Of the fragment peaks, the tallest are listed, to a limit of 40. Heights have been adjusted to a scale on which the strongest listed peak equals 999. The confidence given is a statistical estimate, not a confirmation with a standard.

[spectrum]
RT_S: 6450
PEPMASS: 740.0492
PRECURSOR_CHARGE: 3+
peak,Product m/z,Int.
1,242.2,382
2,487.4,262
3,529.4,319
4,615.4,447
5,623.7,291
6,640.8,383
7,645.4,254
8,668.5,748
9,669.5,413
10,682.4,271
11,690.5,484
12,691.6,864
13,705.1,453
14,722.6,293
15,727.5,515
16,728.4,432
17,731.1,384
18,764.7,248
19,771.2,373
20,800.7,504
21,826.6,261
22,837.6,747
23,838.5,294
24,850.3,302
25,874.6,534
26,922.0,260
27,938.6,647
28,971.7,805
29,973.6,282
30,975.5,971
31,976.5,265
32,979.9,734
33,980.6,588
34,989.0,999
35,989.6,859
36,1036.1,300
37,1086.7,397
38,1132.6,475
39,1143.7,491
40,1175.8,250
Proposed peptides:
  R(+10)STIFPNFIGHTFAVYDGR(+10) (prob. 0.99)
Mods: a heavy SILAC label on R1 and a heavy SILAC label on R19; Formula: C90[13C]12H148N20[15N]8O27; Calculated mass: 2217.1234 Da; Error: +1.1 ppm; Bonds covered: 11 of 18; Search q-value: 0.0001
Ions assigned: 989.0 = b17++ | 691.6 = b12++ | 837.6 = y7 | 938.6 = y8 | 800.7 = b14++ | 1143.7 = b10 | 690.5 = y6 | 1132.6 = y10 | 615.4 = b5 | 1086.7 = b9 | 640.8 = b11++ | 242.2 = y2 | 850.3 = b15++ | 838.5 = y7 13C | 623.7 = y11++ | 973.6 = b8 | 682.4 = b12-H2O++ | 487.4 = b8++ | 826.6 = b7 | 764.7 = b13++

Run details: Sample: Staphylococcus aureus subsp. aureus str. Newman. Proteins were cut into peptides with trypsin. The experiment used CID for fragmentation. Fragment tolerance: 0.5 m/z.